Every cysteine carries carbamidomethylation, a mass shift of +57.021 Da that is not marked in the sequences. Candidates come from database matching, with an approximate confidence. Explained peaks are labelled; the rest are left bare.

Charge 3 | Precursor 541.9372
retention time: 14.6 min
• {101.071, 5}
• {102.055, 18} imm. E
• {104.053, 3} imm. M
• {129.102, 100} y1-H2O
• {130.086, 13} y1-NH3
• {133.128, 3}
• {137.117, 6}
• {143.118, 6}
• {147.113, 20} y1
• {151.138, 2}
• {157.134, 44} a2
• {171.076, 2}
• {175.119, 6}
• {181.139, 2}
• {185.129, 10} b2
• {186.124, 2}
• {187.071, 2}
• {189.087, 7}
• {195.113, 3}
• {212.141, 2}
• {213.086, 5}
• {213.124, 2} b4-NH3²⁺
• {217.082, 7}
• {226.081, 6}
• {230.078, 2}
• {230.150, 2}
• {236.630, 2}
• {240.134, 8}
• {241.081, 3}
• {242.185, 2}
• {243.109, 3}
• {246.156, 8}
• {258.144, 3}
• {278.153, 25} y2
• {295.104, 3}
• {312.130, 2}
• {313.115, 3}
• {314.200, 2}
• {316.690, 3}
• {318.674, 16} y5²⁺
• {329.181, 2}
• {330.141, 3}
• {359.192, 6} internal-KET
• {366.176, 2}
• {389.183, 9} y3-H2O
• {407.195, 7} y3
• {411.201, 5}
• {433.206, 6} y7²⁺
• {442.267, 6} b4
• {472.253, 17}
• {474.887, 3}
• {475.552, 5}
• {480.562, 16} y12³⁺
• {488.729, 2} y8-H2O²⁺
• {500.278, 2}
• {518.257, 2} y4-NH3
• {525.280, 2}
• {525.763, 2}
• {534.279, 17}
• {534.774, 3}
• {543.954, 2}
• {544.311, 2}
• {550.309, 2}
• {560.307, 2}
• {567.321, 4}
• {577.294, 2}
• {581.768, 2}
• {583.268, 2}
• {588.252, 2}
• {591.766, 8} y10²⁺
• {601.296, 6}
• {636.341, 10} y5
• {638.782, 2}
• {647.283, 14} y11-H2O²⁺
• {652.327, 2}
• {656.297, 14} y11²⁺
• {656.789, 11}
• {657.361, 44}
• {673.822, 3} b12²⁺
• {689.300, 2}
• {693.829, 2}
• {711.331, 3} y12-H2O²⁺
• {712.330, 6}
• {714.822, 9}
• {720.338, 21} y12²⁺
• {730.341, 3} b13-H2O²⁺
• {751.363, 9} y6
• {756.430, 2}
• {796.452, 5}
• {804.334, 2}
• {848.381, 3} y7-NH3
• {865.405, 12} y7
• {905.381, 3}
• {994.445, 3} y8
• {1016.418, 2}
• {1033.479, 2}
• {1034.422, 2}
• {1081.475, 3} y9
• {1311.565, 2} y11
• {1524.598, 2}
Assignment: ALKETSENDTKEMK
Assignment confidence: 0.99
Formula: C66H114N18O27S; Share of listed intensity explained: 57%; Source protein: 1-phosphatidylinositol 4,5-bisphosphate phosphodiesterase beta-2 (PLCB2, Q00722); Position in protein: 1031-1044; Protein's organism: Homo sapiens; Stretches of unproven order: A1-L2, T10-K11

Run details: The sample comes from Homo sapiens. Sample details: extract: whole proteome; method: triplex SILAC (light/medium/heavy), basic reversed-phase fractionation, Q Exactive; silac mix: light lenalidomide 1 uM, medium lenalidomide 10 uM, heavy DMSO; fraction: 05. Proteolysis was carried out with trypsin. Fragmentation = HCD.